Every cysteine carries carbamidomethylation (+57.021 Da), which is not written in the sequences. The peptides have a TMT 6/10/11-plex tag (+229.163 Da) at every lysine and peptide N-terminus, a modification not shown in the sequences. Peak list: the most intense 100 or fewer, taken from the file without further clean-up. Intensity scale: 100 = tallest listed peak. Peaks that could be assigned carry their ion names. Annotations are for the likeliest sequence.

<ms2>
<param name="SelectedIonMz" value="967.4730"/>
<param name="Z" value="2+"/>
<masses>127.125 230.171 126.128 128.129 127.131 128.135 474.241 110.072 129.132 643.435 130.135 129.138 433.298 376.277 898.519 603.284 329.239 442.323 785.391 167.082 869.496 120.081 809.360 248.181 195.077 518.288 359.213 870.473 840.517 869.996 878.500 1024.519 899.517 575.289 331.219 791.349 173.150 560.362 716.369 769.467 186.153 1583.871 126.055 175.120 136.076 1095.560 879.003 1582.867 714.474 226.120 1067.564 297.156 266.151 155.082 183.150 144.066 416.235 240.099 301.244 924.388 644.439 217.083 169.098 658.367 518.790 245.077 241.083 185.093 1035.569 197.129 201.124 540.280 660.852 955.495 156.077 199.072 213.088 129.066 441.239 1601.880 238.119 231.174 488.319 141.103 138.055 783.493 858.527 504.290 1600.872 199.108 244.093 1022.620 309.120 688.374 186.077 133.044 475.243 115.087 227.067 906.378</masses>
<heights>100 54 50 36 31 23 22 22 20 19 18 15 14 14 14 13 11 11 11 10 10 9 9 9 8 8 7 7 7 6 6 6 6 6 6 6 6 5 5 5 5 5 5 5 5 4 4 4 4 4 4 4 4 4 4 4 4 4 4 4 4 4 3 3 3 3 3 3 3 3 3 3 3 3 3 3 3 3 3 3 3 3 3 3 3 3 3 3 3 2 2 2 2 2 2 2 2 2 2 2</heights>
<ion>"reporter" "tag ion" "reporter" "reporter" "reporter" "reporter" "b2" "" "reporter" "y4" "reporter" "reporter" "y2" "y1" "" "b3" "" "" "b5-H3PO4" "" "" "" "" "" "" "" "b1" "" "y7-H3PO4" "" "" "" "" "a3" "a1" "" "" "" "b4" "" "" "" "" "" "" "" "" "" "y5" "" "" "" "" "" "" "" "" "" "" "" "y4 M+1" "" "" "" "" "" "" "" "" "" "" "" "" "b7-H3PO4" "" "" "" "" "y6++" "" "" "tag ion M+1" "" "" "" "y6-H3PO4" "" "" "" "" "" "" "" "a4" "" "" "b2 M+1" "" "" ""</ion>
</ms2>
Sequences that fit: {"EDELS[Phospho]IGS[Phospho]APLGK": 0.99}
PTMs: phosphorylation on S5 and phosphorylation on S8 | Elemental formula: C72[13C]8H136N16[15N]2O32P2 | Precursor error: +3.2 ppm | Share of listed intensity explained: 59% | Bonds covered: 9 of 12 | Protein match: Intermembrane lipid transfer protein VPS13B (Vps13b, Q80TY5) | Location: 994-1006 | Residues whose order the peaks leave open: S5-G7, P10-L11

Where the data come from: The origin of the sample is Mus musculus. Experimental condition: strain: C57BL/6J; material: pancreatic islets.